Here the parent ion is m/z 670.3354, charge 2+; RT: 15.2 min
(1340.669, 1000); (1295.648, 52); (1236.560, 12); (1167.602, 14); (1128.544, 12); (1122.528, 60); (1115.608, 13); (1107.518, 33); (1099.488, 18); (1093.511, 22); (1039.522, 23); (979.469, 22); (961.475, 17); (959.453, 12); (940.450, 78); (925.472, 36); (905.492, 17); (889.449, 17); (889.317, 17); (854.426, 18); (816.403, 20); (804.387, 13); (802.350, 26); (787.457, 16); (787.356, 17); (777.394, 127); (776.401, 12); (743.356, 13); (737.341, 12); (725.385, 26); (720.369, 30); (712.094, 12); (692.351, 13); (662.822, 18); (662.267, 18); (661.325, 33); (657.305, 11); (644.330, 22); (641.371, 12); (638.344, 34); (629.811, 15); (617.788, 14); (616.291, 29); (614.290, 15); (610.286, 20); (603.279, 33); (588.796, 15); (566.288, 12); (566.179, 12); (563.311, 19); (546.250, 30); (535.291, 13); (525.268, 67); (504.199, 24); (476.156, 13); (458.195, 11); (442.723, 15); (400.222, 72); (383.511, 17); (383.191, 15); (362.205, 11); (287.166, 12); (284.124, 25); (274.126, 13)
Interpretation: DK(+57.02)VYGPGNAYAK
Confidence: medium
Alternative assignments: (+57.02)-DKVYGPGNAYAK, very low; D(+57.02)KVYGPGNAYAK, very low
The doubt is over which residue is modified.
Organism: Flavobacterium johnsoniae; Observed mass: 1338.656 Da
Peak labels for the leading candidate: 777.39 [y8], 940.45 [y9], 400.22 [b3], 1122.53 [b10], 661.33 [prec-H2O++], 603.28 [b5-NH3], 720.37 [y7], 546.25 [b4-NH3], 284.12 [b2-NH3], 1039.52 [y10], 383.19 [b3-NH3], 959.45 [b9], 566.29 [y5]

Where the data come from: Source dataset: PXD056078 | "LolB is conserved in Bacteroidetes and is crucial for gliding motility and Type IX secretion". The sample was obtained from Flavobacterium johnsoniae. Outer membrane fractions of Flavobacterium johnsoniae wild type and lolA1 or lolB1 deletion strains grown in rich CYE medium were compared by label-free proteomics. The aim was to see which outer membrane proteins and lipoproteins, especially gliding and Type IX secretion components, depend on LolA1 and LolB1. Enzyme used for proteolysis: trypsin. The measurements were made on timsTOF Pro.